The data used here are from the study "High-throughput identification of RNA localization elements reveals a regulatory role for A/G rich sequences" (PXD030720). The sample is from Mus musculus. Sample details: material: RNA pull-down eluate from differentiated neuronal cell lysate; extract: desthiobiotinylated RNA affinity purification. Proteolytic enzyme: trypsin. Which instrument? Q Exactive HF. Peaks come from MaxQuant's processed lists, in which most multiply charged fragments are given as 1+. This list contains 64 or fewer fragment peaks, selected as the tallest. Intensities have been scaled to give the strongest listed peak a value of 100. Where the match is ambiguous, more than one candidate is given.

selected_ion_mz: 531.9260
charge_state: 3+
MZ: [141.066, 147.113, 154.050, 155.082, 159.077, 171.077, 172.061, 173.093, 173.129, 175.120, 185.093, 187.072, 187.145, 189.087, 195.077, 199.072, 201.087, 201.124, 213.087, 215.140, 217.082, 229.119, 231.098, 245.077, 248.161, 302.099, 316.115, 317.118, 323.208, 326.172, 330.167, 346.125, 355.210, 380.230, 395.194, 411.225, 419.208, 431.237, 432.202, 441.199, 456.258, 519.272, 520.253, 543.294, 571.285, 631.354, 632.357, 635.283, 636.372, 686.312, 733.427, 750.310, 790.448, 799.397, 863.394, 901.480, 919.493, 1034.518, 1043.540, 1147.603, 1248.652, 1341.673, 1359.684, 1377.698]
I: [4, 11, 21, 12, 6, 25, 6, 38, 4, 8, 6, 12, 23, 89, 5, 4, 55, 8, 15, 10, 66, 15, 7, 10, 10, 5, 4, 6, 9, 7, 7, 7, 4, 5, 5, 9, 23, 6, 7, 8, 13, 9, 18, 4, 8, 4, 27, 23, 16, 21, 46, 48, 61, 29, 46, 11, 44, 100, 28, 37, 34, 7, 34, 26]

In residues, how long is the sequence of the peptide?
14 residues long.

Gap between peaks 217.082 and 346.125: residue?
The peaks are 129.043 apart, matching glutamate (E) with residue mass 129.043.

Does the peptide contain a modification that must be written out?
No reportable modification.

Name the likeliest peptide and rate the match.
SEETLDEGPPKYTK 0.99

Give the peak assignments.
m/z 147.113: y1+
m/z 155.082: internal-GP
m/z 159.077: internal-EG-CO
m/z 187.072: internal-EG
m/z 187.145: internal-TL-CO
m/z 189.087: a2+
m/z 199.072: b2-H2O+
m/z 201.124: internal-LD-CO
m/z 213.087: internal-ET-H2O
m/z 215.140: internal-TL
m/z 217.082: b2+
m/z 229.119: internal-LD
m/z 231.098: internal-ET
m/z 245.077: internal-DE
m/z 248.161: y2+
m/z 302.099: internal-DEG
m/z 323.208: internal-PPK
m/z 330.167: internal-TLD
m/z 346.125: b3+
m/z 380.230: internal-GPPK
m/z 411.225: y3+
m/z 636.372: y5+
m/z 733.427: y6+
m/z 790.448: y7+
m/z 901.480: y8-H2O+
m/z 919.493: y8+
m/z 1034.518: y9+
m/z 1147.603: y10+
m/z 1248.652: y11+
m/z 1359.684: y12-H2O+
m/z 1377.698: y12+

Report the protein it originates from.
Peptidyl-prolyl cis-trans isomerase FKBP3 (Fkbp3, Q62446), residues 100 to 113.

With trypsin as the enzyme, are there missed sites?
Number missed: 1, directly after K11.

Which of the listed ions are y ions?
y1, y2, y3, y5, y6, y7, y8, y9, y10, y11 and y12.